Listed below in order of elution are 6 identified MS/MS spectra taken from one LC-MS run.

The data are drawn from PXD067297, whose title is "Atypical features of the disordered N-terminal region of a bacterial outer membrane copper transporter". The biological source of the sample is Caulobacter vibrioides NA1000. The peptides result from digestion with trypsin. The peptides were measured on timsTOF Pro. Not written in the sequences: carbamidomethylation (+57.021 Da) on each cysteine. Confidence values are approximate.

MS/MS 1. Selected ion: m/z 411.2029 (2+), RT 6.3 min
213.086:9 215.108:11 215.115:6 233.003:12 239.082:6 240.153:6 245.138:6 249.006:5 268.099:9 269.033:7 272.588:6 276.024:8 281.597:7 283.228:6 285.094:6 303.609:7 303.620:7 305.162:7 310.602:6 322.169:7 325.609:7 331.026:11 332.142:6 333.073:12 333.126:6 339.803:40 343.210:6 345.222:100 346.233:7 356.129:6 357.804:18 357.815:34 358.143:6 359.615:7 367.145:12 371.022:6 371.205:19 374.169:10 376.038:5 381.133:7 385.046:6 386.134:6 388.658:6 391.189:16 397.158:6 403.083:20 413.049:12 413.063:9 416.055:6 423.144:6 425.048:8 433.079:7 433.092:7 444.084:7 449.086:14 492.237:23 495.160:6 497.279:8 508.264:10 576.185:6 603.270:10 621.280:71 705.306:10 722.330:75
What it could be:
- VTETSER 0.98
Ions assigned:
374.169	y3-NH3
391.189	y3
492.237	y4
603.270	y5-H2O
621.280	y5
705.306	y6-NH3
722.330	y6

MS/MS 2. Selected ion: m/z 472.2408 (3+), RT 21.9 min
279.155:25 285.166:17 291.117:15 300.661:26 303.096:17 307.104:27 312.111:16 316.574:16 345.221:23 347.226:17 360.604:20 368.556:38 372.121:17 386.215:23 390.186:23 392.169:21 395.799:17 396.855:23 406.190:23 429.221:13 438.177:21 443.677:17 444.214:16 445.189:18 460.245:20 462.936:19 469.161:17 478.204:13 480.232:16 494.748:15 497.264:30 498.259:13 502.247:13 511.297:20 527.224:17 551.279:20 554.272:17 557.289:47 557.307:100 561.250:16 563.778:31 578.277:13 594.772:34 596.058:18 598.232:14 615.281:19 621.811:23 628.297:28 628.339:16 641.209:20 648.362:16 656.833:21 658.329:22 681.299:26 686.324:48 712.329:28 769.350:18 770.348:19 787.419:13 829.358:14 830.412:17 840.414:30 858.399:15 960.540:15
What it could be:
- LLHYM[+15.9949]IMHQGR 0.85
Ions assigned:
480.232	y4-NH3
497.264	y4
594.772	y9²⁺
628.297	y5
787.419	b6

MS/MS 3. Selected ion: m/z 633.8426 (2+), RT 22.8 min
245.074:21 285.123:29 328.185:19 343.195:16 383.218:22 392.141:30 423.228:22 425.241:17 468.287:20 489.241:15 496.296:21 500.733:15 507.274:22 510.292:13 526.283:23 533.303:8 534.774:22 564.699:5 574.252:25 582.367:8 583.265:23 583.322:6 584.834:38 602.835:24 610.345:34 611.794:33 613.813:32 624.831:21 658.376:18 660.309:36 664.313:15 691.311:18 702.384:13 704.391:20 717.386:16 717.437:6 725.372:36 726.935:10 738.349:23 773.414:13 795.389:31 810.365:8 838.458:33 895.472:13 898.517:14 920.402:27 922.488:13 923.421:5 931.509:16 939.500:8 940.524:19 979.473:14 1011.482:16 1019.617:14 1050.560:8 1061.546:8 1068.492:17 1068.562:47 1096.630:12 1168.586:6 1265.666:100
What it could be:
- VVETLDNLHAR 0.99
Ions assigned:
328.185	b3
383.218	y3
496.296	y4
534.774	y9²⁺
610.345	y5
624.831	prec-H2O²⁺
725.372	y6
838.458	y7
922.488	y8-NH3
939.500	y8
1068.562	y9

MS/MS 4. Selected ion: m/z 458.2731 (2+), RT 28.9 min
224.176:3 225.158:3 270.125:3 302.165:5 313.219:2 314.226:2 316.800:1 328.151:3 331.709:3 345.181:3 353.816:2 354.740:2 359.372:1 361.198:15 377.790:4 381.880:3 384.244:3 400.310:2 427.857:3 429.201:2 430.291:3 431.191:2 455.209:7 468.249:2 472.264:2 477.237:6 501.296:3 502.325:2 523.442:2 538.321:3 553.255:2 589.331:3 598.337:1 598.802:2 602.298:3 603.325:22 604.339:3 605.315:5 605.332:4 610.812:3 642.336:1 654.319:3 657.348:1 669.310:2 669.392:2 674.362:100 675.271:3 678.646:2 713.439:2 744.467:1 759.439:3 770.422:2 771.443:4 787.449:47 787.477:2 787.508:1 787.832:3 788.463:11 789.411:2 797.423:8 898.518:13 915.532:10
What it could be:
- KLAIEWR 0.95
Ions assigned:
224.176	b2-H2O
225.158	b2-NH3
302.165	y4²⁺
313.219	b3
361.198	y2
538.321	b5-NH3
603.325	y4
674.362	y5
770.422	y6-NH3
787.449	y6

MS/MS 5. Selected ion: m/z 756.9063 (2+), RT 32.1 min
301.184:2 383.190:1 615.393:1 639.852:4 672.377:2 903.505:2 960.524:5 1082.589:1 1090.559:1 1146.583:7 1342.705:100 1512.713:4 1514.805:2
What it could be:
- AVPVGEGAM[+15.9949]ASLIGPK 0.90
Ions assigned:
301.184	y3
383.190	int(PVGE)
903.505	y9
960.524	y10
1082.589	y12-CH4SO
1146.583	y12
1342.705	y14

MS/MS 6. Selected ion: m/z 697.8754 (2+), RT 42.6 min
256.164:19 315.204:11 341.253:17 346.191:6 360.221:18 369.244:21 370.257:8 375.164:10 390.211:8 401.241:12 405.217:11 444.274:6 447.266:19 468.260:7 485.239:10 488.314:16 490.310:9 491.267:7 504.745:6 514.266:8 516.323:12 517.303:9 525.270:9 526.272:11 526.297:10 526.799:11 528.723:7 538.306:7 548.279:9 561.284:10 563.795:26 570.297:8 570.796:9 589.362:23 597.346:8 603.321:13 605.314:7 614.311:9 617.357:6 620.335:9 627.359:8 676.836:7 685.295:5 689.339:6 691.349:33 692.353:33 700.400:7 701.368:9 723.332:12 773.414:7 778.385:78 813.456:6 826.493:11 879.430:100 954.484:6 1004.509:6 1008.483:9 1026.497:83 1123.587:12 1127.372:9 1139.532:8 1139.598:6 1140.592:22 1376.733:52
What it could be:
- GVVLFTSGSFGAPR 0.90
Ions assigned:
256.164	b3
341.253	a4
369.244	b4
504.745	y10-H2O²⁺
516.323	b5
561.284	y11-H2O²⁺
570.297	y11²⁺
570.796	y11²⁺ isotope
617.357	b6
691.349	y7
778.385	y8
879.430	y9
1008.483	y10-H2O
1026.497	y10
1123.587	b12
1139.598	y11